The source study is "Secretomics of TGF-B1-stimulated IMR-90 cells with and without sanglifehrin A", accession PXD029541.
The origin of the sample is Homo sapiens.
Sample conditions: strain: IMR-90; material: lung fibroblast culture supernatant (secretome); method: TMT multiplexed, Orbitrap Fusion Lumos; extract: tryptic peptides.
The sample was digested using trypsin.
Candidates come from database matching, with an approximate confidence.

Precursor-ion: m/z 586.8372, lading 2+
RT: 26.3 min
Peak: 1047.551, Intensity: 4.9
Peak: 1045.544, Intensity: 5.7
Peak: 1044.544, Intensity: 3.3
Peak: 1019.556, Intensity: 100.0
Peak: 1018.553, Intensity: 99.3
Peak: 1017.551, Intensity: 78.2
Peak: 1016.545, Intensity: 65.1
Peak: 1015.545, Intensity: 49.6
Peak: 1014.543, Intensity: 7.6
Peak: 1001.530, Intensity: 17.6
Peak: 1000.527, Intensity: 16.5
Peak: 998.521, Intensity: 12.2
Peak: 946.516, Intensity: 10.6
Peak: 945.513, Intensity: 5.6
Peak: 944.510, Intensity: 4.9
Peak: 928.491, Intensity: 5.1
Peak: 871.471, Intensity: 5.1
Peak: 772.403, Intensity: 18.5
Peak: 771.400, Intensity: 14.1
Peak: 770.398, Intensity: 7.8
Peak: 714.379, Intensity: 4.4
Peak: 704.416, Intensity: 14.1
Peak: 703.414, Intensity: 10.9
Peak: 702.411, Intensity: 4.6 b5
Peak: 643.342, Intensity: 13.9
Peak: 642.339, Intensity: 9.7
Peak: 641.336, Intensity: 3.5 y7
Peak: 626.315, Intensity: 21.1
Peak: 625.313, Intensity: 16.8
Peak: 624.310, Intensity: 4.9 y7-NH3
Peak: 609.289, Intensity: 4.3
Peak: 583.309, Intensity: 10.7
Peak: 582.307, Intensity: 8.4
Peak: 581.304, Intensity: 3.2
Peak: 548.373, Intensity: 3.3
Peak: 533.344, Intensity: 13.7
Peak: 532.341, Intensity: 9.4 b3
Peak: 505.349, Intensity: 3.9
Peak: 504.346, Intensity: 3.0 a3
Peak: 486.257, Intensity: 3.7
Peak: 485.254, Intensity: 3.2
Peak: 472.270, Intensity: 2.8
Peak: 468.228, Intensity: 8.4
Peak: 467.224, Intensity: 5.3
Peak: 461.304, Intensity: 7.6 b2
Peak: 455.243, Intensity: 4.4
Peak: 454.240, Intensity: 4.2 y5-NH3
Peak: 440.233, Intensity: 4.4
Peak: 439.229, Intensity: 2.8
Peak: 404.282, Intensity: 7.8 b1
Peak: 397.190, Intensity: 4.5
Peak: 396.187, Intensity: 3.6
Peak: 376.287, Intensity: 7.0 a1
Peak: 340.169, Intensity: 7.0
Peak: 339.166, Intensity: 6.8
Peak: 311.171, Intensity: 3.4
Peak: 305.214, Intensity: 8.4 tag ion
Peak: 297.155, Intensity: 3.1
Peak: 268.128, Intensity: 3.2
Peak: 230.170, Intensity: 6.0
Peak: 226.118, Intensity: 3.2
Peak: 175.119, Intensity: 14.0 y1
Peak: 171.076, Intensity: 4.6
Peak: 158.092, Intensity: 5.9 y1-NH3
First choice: (tmtpro)-VGAP(ox)GPAGAR
Estimated confidence: about even
Precursor neutral mass: 1171.660 Da